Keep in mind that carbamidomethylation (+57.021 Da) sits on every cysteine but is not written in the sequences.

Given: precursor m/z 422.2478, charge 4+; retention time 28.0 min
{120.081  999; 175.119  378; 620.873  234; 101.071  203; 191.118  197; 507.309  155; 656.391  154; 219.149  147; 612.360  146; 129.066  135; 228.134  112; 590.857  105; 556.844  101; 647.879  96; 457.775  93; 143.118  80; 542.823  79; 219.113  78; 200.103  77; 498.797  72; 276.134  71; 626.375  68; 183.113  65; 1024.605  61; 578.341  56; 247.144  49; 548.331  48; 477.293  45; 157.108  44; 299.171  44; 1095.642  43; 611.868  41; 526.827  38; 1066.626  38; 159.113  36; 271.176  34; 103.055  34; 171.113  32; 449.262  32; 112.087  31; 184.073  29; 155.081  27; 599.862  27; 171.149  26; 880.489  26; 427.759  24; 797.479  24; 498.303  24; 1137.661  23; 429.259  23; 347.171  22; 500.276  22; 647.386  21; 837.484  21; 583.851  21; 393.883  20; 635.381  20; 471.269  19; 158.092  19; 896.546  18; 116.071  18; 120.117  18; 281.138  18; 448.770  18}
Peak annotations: y1 +R = 175.12 | y7(2+) = 457.78 | y8(2+) +V = 507.31 | y9(2+) +V = 556.84 | y11(2+) +GA = 620.87 | y12(2+) +A = 656.39 | b2 +GA = 129.07 | b3 +V = 228.13 | y1-H2O = 157.11 | y1-NH3 = 158.09 | y3-NH3 = 500.28 | y7-NH3(2+) = 449.26 | y8-NH3(2+) = 498.80 | y9-NH3(2+) = 548.33 | y10-NH3(2+) = 583.85 | y11-NH3(2+) = 612.36 | y12-NH3(2+) = 647.88 | a2 = 101.07 | AV-CO internal = 143.12 | AV internal = 171.11 | FA-CO internal = 191.12 | AGA internal = 200.10 | FA internal = 219.11 | VF-CO internal = 219.15 | VF internal = 247.14 | FAG internal = 276.13 | AGAV internal = 299.17 | FAGA internal = 347.17 | immonium R-NH3 = 112.09 | immonium F = 120.08
What it could be: {"GAVFAGAVVAAVRWRR": "99%"}
Calculated monoisotopic mass: 1684.9638 Da
Mass error: -1.0 ppm
Bond coverage: 8 of 15
Residues whose order the peaks leave open: G1-A2, G6-A7, A10-R15

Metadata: The sample was obtained from Homo sapiens. Sample details: strain: EBV-transformed B-lymphoblastoid cell line; material: cells; medium: RPMI with 10% fetal calf serum; extract: HLA-DQ bound peptides, anti-DQ affinity purification and acid elution; method: nano-LC C18, Q Exactive data-dependent acquisition, positive mode. Precursor fragmentation: HCD.